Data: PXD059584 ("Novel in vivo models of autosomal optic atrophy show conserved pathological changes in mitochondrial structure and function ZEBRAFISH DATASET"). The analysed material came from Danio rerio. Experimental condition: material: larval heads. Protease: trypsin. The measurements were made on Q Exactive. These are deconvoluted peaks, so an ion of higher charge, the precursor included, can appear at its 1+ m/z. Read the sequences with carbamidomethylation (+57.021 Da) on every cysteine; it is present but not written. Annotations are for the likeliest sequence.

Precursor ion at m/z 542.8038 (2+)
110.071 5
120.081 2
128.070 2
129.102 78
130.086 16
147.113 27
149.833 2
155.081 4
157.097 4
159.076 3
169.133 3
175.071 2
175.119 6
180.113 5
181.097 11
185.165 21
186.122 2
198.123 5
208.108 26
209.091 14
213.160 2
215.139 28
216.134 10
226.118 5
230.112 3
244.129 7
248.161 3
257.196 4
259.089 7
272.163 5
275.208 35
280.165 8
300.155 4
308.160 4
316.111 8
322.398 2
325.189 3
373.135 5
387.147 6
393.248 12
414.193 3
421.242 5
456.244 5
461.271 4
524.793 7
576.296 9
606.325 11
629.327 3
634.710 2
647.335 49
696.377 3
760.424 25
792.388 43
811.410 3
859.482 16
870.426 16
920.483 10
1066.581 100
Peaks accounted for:
147.113 y1
275.208 y2
461.271 y4
576.296 y5
647.335 y6
760.424 y7
859.482 y8
226.118 b2
325.189 b3
129.102 y1-H2O
130.086 y1-NH3
257.196 y2-H2O
629.327 y6-H2O
208.108 b2-H2O
209.091 b2-NH3
308.160 b3-NH3
421.242 b4-NH3
606.325 b6-H2O
792.388 b8-H2O
920.483 b9-H2O
198.123 a2
185.165 internal-VI-CO
213.160 internal-VI
216.134 internal-DK-CO
244.129 internal-DK
300.155 internal-IAD
373.135 internal-ADAD
Interpretation: QPVIADADKK
Confidence: 99%
Molecular formula: C47H81N13O16; Monoisotopic mass: 1083.5924 Da; Precursor mass error: +0.6 ppm; Matched intensity: 62%; Backbone bonds with an ion: 7 of 9; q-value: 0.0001; Protein: Myosin-binding protein H (mybphb, A6H8Q3); Taxon: Danio rerio; Precursor neutral mass: 1083.593 Da; Stretches of unproven order: Q1-P2, A7-D8